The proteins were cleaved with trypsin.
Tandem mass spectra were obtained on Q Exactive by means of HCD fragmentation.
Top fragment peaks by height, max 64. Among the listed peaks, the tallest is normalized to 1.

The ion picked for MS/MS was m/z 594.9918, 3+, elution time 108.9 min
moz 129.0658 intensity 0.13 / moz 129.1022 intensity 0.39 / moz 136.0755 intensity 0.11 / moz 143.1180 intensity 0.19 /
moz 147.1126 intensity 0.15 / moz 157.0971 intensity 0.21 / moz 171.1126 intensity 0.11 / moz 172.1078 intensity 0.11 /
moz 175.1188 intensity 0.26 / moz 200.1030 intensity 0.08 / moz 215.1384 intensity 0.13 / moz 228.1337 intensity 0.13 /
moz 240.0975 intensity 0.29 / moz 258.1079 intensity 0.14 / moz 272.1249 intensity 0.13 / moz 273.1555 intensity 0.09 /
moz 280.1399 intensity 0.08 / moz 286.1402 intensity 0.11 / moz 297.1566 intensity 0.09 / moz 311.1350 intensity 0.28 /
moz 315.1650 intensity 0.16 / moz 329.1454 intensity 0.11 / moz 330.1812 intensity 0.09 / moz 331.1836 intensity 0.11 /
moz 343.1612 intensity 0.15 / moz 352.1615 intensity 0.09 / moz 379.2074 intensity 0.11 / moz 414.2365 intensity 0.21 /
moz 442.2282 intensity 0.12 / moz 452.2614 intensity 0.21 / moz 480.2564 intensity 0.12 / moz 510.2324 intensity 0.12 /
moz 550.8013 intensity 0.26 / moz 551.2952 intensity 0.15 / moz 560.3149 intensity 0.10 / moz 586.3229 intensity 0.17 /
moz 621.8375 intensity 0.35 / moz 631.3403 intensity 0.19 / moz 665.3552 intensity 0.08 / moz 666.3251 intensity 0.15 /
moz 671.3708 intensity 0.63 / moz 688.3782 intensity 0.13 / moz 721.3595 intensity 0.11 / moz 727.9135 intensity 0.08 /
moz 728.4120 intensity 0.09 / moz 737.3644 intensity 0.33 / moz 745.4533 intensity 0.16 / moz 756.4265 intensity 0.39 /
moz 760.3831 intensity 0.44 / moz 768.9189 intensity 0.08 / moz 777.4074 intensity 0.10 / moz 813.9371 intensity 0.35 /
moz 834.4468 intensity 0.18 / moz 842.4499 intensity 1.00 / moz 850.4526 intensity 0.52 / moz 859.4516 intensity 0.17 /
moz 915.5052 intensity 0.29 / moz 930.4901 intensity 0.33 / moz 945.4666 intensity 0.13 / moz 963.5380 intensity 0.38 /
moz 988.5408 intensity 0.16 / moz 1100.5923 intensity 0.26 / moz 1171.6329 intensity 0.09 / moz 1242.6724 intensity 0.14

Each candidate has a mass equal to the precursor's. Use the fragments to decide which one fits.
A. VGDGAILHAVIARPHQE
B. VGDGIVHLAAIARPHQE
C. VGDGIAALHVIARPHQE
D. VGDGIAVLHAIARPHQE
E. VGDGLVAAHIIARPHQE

Candidate E: VGDGLVAAHIIARPHQE. b and y ions matched to peaks: 12 for A, 15 for B, 14 for C, 15 for D and 20 for E.

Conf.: 99%
What each peak is:
129.1022  a2
143.1180  internal GL-CO
157.0971  b2
171.1126  internal GL
258.1079  y2-H2O
272.1249  b3
280.1399  internal AAH
286.1402  internal DGL
311.1350  b4-H2O
329.1454  b4
343.1612  internal GDGL
379.2074  internal VAAH
414.2365  a5
442.2282  b5
510.2324  y4
550.8013  y9^2
586.3229  y10^2
621.8375  y11^2
665.3552  b8-H2O
666.3251  y5
671.3708  y12^2
727.9135  y13^2
728.4120  y13^2 13C
737.3644  y6
756.4265  y14^2
813.9371  y15^2
842.4499  y16^2
850.4526  y7
915.5052  b10-H2O
963.5380  y8
1100.5923  y9
1171.6329  y10
1242.6724  y11